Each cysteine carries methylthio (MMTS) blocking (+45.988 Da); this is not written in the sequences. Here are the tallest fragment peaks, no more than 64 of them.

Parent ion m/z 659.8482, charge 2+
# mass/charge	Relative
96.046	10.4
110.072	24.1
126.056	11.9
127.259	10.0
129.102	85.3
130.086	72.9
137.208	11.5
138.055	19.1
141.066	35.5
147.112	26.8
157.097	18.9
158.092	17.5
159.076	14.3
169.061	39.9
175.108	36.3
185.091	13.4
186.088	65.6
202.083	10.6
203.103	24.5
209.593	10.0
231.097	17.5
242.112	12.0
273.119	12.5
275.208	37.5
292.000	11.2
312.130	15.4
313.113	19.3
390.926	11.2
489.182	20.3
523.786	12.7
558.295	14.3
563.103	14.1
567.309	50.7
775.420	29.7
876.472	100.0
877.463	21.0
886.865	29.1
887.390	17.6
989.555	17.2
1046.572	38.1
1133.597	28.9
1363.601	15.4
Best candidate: ANSGLTEEEIKK [confident, 99%]
Formula: C55H95N15O22; Calculated monoisotopic mass: 1317.6776 Da; Error: +3.2 ppm; Bonds covered: 7 of 11; Precursor neutral mass: 1317.682 Da; Residues whose order the peaks leave open: A1-N2, E7-I10
Explained peaks: 147.112 -> y1, 275.208 -> y2, 775.420 -> y6, 876.472 -> y7, 989.555 -> y8, 1046.572 -> y9, 523.786 -> y9++, 1133.597 -> y10, 567.309 -> y10++, 186.088 -> b2, 273.119 -> b3, 129.102 -> y1-H2O, 130.086 -> y1-NH3, 558.295 -> y10-H2O++, 169.061 -> b2-NH3, 312.130 -> b4-H2O, 313.113 -> b4-NH3, 158.092 -> a2, 202.083 -> NS internal, 203.103 -> TE-CO internal, 231.097 -> TE internal, 489.182 -> TEEE internal

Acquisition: Protein cleavage by trypsin. The data come from Q Exactive.